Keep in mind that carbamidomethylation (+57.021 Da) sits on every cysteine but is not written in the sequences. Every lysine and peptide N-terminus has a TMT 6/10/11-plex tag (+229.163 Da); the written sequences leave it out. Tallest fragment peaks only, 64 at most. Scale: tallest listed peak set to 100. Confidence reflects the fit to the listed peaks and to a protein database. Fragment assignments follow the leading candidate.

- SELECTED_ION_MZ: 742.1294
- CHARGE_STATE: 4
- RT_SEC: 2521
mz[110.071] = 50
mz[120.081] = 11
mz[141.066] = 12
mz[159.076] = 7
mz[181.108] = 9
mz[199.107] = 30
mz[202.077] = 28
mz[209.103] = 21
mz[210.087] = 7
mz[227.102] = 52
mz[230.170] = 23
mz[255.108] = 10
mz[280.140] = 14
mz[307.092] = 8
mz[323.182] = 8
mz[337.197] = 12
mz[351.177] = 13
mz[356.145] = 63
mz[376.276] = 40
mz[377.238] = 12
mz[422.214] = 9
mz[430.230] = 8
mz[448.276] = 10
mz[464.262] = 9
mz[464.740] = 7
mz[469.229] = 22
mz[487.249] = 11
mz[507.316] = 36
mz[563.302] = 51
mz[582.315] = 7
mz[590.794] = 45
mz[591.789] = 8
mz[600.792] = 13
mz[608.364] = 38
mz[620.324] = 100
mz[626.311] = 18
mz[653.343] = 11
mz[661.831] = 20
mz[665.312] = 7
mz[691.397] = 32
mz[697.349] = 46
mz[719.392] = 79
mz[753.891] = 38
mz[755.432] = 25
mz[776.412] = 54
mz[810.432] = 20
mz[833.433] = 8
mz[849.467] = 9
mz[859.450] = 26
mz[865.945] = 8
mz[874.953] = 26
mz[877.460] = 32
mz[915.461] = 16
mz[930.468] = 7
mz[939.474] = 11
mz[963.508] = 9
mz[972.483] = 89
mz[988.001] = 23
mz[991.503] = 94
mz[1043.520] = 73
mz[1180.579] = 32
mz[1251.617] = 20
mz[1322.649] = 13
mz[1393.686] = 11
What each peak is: 376.276 y1; 507.316 y2; 608.364 y3; 755.432 y4; 915.461 y5; 972.483 y6; 1043.520 y7; 1180.579 y8; 590.794 y8^2; 1251.617 y9; 626.311 y9^2; 1322.649 y10; 661.831 y10^2; 1393.686 y11; 697.349 y11^2; 753.891 y12^2; 810.432 y13^2; 874.953 y14^2; 939.474 y15^2; 988.001 y16^2; 377.238 b1; 448.276 b2; 563.302 b3; 620.324 b4; 719.392 b5; 776.412 b6; 877.460 b7; 991.503 b8; 865.945 y14-H2O^2; 930.468 y15-H2O^2; 859.450 b7-H2O; 691.397 a5; 849.467 a7; 963.508 a8; 141.066 internal-GT-H2O; 159.076 internal-GT; 181.108 internal-AH-CO; 199.107 internal-PE-CO; 209.103 internal-AH; 227.102 internal-PE; 280.140 internal-AAH; 351.177 internal-AAAH; 356.145 internal-PEE; 469.229 internal-PEEL; 582.315 internal-PEELL; 110.071 immonium H; 120.081 immonium F; 230.170 whole tag
Suggested sequence: FADGVGTNPEELLAAAHAGCFTMK
Confidence: 99%
Modifications: only the fixed ones | Formula: C125[13C]8H207N31[15N]2O39S2 | Calculated mass: 2964.4879 Da | Precursor error: +0.2 ppm | Bond coverage: 23 of 23 | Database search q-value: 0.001 | Precursor neutral mass: 2964.488 Da | Order not fixed by the main ion series: none

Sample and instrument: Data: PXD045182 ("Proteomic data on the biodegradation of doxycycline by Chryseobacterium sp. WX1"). The material is from Chryseobacterium sp. P567. The sample: strain: WX1; material: cells; time: 24 h; medium: doxycycline degradation medium. Digestion enzyme: trypsin. Run on Orbitrap Exploris 480, fragmented with HCD.